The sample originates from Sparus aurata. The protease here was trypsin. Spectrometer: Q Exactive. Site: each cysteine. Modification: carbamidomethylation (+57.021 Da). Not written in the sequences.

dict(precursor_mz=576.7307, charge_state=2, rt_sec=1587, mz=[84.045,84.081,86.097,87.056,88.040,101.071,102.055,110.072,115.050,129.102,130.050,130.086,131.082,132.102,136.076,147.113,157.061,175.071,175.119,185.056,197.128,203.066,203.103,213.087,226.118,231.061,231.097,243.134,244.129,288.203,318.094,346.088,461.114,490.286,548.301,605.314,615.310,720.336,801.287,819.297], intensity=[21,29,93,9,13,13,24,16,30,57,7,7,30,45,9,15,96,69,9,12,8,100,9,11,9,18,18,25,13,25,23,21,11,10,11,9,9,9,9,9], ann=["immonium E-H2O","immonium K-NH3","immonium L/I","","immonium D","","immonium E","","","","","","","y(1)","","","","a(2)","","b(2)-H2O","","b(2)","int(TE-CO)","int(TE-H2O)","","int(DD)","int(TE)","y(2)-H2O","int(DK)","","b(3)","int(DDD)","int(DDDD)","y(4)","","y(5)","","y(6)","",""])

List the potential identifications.
SDDDDDKTEL
Match probability: 99%

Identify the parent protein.
Protein disulfide-isomerase (PDIA3, A0A671XUZ4), residues 495 to 504.

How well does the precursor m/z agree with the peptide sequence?
Expected m/z 576.7306; deviation +0.2 ppm.